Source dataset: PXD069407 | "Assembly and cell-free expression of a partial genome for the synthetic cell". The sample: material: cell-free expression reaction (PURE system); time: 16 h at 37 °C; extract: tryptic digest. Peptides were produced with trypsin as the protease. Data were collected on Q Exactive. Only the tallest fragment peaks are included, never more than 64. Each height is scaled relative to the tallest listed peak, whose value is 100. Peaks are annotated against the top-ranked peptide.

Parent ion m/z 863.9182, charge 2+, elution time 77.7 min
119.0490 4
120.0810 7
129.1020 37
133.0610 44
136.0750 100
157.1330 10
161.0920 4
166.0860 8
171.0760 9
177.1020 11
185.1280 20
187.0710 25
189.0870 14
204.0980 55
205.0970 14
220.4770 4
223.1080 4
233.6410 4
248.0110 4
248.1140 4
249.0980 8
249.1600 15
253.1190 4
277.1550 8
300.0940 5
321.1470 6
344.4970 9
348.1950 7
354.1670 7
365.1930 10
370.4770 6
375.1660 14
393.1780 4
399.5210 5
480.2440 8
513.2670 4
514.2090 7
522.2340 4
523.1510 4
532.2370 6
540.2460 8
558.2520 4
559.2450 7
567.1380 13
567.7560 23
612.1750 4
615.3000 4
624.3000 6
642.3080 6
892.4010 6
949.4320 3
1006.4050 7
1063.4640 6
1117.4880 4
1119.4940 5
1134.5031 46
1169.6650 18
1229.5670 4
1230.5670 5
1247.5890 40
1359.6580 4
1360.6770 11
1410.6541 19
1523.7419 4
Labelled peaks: 133.0610 [y1] | 204.0980 [y2] | 480.2440 [y4] | 513.2670 [b5] | 642.3080 [b6] | 892.4010 [b8] | 949.4320 [b9] | 1063.4640 [b10] | 532.2370 [b10++] | 1134.5031 [b11] | 567.7560 [b11++] | 1247.5890 [b12] | 624.3000 [b12++] | 1410.6541 [b13] | 1523.7419 [b14] | 187.0710 [y2-NH3] | 1117.4880 [b11-NH3] | 559.2450 [b11-NH3++] | 1229.5670 [b12-H2O] | 1230.5670 [b12-NH3] | 615.3000 [b12-H2O++] | 157.1330 [AI-CO internal] | 185.1280 [AI internal] | 249.1600 [IY-CO internal] | 277.1550 [IY internal] | 136.0750 [imm. Y]
Candidate peptides:
* KPTDAESYGNAIYIAN (confidence 0.99)
Molecular formula: C76H115N19O27 | Calculated mass: 1725.8210 Da | Intensity explained: 61% | Backbone bonds with an ion: 10 of 15 | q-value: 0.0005 | From protein: 1-acyl-sn-glycerol-3-phosphate acyltransferase (plsC, P26647) | Observed mass: 1725.822 Da | Specificity: one end was not made by the enzyme